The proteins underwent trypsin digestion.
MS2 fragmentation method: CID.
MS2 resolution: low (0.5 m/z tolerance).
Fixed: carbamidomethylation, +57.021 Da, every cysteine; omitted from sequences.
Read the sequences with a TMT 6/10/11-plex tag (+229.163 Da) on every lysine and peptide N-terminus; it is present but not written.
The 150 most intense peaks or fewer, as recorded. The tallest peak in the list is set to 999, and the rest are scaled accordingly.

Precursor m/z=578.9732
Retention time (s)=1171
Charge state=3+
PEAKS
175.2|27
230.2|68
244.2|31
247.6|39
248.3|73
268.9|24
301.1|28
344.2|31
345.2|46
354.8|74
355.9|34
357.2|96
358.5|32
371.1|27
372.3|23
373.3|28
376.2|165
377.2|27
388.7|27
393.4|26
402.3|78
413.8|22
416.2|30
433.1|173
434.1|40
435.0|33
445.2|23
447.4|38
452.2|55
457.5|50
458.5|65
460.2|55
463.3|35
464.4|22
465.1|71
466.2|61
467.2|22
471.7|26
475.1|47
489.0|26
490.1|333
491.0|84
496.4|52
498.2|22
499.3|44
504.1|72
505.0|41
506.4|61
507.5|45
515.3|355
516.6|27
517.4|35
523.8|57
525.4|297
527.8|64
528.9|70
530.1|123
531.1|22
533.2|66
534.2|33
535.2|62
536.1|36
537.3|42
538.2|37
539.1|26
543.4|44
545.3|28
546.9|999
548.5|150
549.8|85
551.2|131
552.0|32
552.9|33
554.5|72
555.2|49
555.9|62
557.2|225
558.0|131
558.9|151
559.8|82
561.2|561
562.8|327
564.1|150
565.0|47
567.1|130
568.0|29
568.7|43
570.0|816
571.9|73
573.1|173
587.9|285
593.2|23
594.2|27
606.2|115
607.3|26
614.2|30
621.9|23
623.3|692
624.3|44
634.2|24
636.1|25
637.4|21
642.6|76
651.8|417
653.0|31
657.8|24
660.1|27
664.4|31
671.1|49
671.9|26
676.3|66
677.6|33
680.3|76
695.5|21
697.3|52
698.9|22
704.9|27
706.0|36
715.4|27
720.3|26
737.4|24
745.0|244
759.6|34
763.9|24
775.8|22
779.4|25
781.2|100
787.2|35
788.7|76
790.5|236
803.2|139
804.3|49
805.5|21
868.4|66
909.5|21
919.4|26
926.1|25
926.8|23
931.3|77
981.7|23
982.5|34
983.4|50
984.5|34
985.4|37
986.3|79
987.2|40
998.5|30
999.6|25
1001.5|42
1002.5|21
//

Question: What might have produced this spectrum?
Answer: SQDSGVQQDAGGK (confidence 99%)

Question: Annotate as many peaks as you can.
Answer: b10(2+) = 623.3, y4 = 561.2, b11(2+) = 651.8, y3 = 490.1, b9(2+) = 587.9, precursor-18(3+) = 573.1, y2 = 433.1, y1 = 376.2, b6 = 803.2, b8(2+) = 530.1, y3 isotope = 491.0, b7 = 931.3, y2 isotope = 434.1, y1 isotope = 377.2

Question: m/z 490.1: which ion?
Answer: The peak at m/z 490.1 comes from y3, that is, the last 3 residues (GGK), charge 1+.

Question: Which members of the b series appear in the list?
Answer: b6, b7, b8, b9, b10 and b11.